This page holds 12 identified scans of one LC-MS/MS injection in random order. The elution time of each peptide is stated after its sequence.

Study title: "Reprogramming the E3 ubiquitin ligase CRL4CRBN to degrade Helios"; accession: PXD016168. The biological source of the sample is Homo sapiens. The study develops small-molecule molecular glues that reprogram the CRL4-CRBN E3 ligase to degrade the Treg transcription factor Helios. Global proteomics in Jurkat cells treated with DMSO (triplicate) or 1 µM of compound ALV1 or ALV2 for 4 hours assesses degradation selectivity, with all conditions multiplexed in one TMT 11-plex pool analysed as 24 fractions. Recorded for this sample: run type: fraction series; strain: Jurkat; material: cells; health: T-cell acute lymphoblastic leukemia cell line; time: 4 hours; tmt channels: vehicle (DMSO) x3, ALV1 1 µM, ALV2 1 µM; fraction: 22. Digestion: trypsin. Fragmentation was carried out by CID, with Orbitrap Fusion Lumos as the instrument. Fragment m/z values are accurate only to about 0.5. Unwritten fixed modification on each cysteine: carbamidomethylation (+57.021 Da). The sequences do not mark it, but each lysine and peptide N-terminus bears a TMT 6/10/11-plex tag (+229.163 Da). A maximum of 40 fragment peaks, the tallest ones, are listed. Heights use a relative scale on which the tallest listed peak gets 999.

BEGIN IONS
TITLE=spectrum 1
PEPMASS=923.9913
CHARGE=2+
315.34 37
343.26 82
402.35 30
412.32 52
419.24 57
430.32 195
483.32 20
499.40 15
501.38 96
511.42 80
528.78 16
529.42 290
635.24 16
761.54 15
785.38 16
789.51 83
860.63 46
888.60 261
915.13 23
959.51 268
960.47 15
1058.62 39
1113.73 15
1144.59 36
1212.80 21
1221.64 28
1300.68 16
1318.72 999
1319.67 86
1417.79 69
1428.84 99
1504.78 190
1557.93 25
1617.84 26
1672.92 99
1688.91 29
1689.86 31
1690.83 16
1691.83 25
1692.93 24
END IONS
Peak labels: 419.24: y3+ +EDR, 635.24: y5+ +TD, 959.51: y8+ +PQV, 1058.62: y9+ +V, 1221.64: y10+ +Y, 1318.72: y11+ +P, 1417.79: y12+ +V, 1504.78: y13+ +S, 343.26: b1+ +L, 430.32: b2+ +S, 529.42: b3+ +V, 789.51: b5+ +PY, 888.60: b6+ +V, 1113.73: b8+ +PQ, 1212.80: b9+ +V, 1428.84: b11+ +TD, 1557.93: b12+ +E, 1672.92: b13+ +D, 1300.68: y11-H2O+, 412.32: b2-H2O+, 511.42: b3-H2O+, 315.34: a1+, 402.35: a2+, 501.38: a3+, 761.54: a5+, 860.63: a6+, 915.13: parent-H2O++, 960.47: y8+ isotope, 1319.67: y11+ isotope
Likeliest peptide: LSVPYVPQVTDEDR, confident
RT: 130.8 min

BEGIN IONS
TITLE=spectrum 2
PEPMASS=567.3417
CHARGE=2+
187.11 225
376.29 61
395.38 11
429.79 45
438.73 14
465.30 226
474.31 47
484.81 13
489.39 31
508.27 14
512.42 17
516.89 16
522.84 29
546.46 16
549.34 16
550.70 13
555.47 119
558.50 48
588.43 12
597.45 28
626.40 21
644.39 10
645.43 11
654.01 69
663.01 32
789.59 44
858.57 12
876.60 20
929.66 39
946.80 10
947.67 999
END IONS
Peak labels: 187.11: y2+ +PA, 626.40: b4+, 789.59: b5+ +Y, 876.60: b6+ +S, 947.67: b7+ +A, 858.57: b6-H2O+, 929.66: b7-H2O+, 558.50: parent-H2O++
Likeliest peptide: AVLLYSAPA, confident
RT: 137.4 min

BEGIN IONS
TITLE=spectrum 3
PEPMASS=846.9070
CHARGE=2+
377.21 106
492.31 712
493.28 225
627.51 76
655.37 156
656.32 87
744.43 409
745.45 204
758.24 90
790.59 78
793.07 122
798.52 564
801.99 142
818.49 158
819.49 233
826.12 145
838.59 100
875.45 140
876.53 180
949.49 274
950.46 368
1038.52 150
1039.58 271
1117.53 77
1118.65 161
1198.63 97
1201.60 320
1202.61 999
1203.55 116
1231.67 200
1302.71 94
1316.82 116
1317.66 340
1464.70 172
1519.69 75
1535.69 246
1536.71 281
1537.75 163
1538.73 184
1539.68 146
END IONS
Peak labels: 744.43: y7+, 875.45: y8+ +M, 1038.52: y9+ +Y, 1201.60: y10+ +Y, 377.21: b1+ +F, 492.31: b2+ +D, 655.37: b3+ +Y, 818.49: b4+ +Y, 949.49: b5+ +M, 1117.53: b7+ +PA, 627.51: a3+, 790.59: a4+, 1202.61: a8+, 493.28: b2+ isotope, 656.32: b3+ isotope, 745.45: y7+ isotope
Likeliest peptide: FDYYMPAIAGCR, confident
RT: 149.8 min

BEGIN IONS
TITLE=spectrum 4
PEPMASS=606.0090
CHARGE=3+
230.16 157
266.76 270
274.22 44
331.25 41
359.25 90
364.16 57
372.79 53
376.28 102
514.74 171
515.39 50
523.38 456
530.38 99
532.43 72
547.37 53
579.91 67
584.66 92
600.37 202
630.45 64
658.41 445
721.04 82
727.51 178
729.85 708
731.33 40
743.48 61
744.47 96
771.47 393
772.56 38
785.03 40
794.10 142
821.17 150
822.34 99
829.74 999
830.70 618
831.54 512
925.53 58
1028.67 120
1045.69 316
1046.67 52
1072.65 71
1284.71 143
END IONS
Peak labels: 376.28: y1+ +K, 532.43: y2+ +R, 266.76: y2++, 744.47: y4+ +PD, 372.79: y4++, 1045.69: y7+ +PGF, 523.38: y7++, 579.91: y8++ +I, 729.85: y11++ +GNQ, 359.25: b1+ +E, 530.38: b3+ +GN, 658.41: b4+ +Q, 771.47: b5+ +I, 925.53: b7+ +PG, 1072.65: b8+ +F, 1284.71: b10+ +PD, 721.04: b11++ +R, 515.39: y2-NH3+, 727.51: y4-NH3+, 1028.67: y7-NH3+, 331.25: a1+, 743.48: a5+, 600.37: parent-H2O+++, 772.56: b5+ isotope, 1046.67: y7+ isotope
Likeliest peptide: EGNQIPGFPDRK, confident
RT: 60.1 min

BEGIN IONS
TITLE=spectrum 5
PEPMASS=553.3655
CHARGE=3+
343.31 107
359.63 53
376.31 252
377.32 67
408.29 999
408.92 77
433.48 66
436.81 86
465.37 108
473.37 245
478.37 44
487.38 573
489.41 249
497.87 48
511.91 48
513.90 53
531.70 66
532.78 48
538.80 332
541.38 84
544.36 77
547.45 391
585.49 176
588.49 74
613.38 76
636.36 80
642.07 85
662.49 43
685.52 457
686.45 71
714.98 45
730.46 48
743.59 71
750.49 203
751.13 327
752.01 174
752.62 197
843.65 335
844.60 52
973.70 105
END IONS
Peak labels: 376.31: y1+ +K, 489.41: y2+ +I, 588.49: y3+ +V, 685.52: y4+ +P, 343.31: y4++, 843.65: y6+ +GT, 408.29: b3++ +KLD, 436.81: b4++ +G, 973.70: b5+ +T, 487.38: b5++, 585.49: b7++ +PV, 642.07: b8++ +I, 478.37: b5-H2O++, 547.45: parent-H2O+++, 377.32: y1+ isotope, 686.45: y4+ isotope, 844.60: y6+ isotope
Likeliest peptide: KLDGTPVIK, confident
RT: 73.7 min

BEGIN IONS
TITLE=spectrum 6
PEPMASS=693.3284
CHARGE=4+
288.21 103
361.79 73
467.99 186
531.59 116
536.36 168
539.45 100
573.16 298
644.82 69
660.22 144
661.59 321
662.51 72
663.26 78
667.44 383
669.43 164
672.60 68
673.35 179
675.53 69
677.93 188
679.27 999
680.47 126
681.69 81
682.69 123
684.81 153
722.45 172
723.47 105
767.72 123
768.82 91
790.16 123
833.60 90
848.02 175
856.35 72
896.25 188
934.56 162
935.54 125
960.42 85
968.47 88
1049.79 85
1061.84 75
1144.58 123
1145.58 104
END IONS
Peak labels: 536.36: y2+ +CK, 673.35: y3+ +H, 539.45: y7++, 934.56: y14++, 1144.58: y17++ +YQE, 960.42: b6+, 1061.84: b7+ +T, 531.59: b7++, 660.22: b9++ +PC, 767.72: b11++ +SQ, 896.25: b13++ +CP, 1049.79: b16++ +SGY
Likeliest peptide: RPYQEGTPCSQCPSGYHCK, confident
RT: 22.0 min

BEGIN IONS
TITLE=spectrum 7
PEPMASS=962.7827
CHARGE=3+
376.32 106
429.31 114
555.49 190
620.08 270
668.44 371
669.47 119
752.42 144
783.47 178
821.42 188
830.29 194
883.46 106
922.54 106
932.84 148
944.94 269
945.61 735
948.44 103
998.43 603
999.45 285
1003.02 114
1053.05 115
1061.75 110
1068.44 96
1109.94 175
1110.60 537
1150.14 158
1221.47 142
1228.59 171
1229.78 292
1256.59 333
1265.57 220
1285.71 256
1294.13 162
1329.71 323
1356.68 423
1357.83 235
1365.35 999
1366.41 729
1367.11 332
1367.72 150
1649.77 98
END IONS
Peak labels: 376.32: y1+ +K, 668.44: y3+ +YE, 783.47: y4+ +D, 555.49: y7++ +AVR, 620.08: y8++ +E, 1367.72: y9+ +E, 830.29: y11++ +QY, 944.94: y13++ +TE, 1068.44: y15++ +MD, 1229.78: y17++ +CY, 429.31: b2+ +AQ, 752.42: b4+ +CY, 883.46: b5+ +M, 998.43: b6+ +D, 1228.59: b8+ +TE, 1356.68: b9+ +Q, 1109.94: b16++, 922.54: y5-NH3+, 669.47: y3+ isotope, 999.45: b6+ isotope, 1357.83: b9+ isotope
Likeliest peptide: AQCYMDTEQYEEAVRDYEK, confident
RT: 117.1 min

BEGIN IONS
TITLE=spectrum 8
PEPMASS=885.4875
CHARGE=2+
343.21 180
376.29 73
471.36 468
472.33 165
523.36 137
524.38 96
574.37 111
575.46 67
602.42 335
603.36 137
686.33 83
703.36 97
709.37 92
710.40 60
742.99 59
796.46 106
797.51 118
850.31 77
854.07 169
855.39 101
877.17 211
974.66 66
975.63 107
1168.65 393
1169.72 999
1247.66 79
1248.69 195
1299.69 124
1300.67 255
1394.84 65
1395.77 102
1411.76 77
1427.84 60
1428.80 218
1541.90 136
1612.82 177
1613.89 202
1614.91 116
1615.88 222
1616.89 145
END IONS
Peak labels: 376.29: y1+ +K, 523.36: y2+ +F, 709.37: y4+ +GE, 796.46: y5+ +S, 1168.65: y8+ +PFQ, 1299.69: y9+ +M, 1427.84: y10+ +Q, 343.21: b1+ +L, 471.36: b2+ +Q, 602.42: b3+ +M, 974.66: b6+ +PFQ, 1247.66: b9+ +SGE, 1394.84: b10+ +F, 574.37: a3+, 472.33: b2+ isotope, 603.36: b3+ isotope
Likeliest peptide: LQMPFQSGEFK, confident
RT: 158.8 min

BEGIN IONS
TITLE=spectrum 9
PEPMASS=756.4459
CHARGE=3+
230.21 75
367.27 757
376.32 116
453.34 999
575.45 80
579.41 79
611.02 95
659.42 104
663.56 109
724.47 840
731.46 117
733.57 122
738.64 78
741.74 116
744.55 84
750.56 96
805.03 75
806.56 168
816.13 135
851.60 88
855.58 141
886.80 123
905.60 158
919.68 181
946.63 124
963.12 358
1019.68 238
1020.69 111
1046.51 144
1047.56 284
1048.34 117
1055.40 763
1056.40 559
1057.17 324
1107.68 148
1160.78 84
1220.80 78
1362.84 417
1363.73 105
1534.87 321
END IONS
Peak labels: 376.32: y1+ +K, 733.57: y2+ +K, 367.27: y2++, 905.60: y4+ +GD, 453.34: y4++, 1020.69: y5+ +D, 1107.68: y6+ +S, 1220.80: y7+ +L, 611.02: y7++, 731.46: y9++ +LQ, 805.03: y10++ +F, 855.58: y11++ +T, 963.12: y13++ +SQ, 659.42: b4+, 806.56: b5+ +F, 1047.56: b7+ +LQ, 1160.78: b8+ +L, 1362.84: b10+ +SD, 1534.87: b12+ +GD, 946.63: b13++ +K, 1019.68: a7+, 919.68: y12++ or b6+, 750.56: parent-H2O+++, 1363.73: b10+ isotope
Likeliest peptide: LSQTFLQLSDGDKK, confident
RT: 141.0 min

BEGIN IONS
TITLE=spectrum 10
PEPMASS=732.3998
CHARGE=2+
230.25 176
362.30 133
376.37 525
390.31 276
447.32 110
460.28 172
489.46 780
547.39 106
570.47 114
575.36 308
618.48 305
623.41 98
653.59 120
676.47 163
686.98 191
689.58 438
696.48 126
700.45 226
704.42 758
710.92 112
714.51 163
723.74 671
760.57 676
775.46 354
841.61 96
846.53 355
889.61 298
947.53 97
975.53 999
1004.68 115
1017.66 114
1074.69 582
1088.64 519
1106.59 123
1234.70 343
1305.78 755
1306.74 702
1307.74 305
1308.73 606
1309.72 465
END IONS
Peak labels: 376.37: y1+ +K, 489.46: y2+ +L, 618.48: y3+ +E, 689.58: y4+ +A, 760.57: y5+ +A, 889.61: y6+ +E, 1017.66: y7+ +Q, 1074.69: y8+ +G, 390.31: b1+ +C, 447.32: b2+ +G, 575.36: b3+ +Q, 704.42: b4+ +E, 775.46: b5+ +A, 846.53: b6+ +A, 975.53: b7+ +E, 1088.64: b8+ +L, 362.30: a1+, 547.39: a3+, 947.53: a7+, 723.74: parent-H2O++
Likeliest peptide: CGQEAAELK, confident
RT: 32.3 min

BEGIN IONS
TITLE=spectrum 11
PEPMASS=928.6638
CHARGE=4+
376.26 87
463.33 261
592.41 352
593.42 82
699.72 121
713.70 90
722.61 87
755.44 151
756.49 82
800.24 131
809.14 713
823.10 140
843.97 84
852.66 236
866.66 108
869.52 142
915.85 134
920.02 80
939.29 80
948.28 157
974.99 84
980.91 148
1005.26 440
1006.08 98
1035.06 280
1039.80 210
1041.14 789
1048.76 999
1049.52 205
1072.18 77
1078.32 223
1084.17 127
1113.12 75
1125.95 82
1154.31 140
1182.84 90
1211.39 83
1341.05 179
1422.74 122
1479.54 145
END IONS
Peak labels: 376.26: y1+ +K, 463.33: y2+ +S, 592.41: y3+ +E, 755.44: y4+ +Y, 869.52: y5+ +N, 809.14: y14++, 852.66: y15++ +S, 722.61: b11++, 823.10: b13++ +SN, 866.66: b14++ +S, 948.28: b15++ +Y, 1005.26: b16++ +N, 1048.76: b17++ +S, 1154.31: b20++ +PGG, 1182.84: b21++ +G, 1211.39: b22++ +G, 1341.05: b25++ +GSD, 1479.54: b27++ +YN, 1125.95: b19++ or y20-H2O++, 593.42: y3+ isotope, 756.49: y4+ isotope
Likeliest peptide: GYNHGQGSYSYSNSYNSPGGGGGSDYNYESK, confident
RT: 49.5 min

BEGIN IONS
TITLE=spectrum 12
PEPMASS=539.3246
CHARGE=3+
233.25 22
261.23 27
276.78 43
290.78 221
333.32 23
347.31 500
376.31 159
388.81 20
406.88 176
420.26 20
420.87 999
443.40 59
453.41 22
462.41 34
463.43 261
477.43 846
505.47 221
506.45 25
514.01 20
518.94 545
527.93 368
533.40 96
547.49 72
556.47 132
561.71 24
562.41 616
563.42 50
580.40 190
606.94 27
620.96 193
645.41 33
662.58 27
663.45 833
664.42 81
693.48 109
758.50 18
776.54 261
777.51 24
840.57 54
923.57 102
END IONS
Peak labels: 376.31: y1+ +K, 505.47: y2+ +E, 562.41: y3+ +G, 663.45: y4+ +T, 776.54: y5+ +I, 388.81: y5++, 923.57: y6+ +F, 462.41: y6++, 518.94: y7++ +L, 443.40: b2+ +NV, 580.40: b3+ +H, 290.78: b3++, 693.48: b4+ +L, 347.31: b4++, 840.57: b5+ +F, 420.87: b5++, 477.43: b6++ +I, 527.93: b7++ +T, 556.47: b8++ +G, 620.96: b9++ +E, 645.41: y4-H2O+, 758.50: y5-H2O+, 453.41: y6-H2O++, 547.49: b8-H2O++, 533.40: parent-H2O+++, 506.45: y2+ isotope, 664.42: y4+ isotope, 777.51: y5+ isotope
Likeliest peptide: NVHLFITGEK, confident
RT: 92.2 min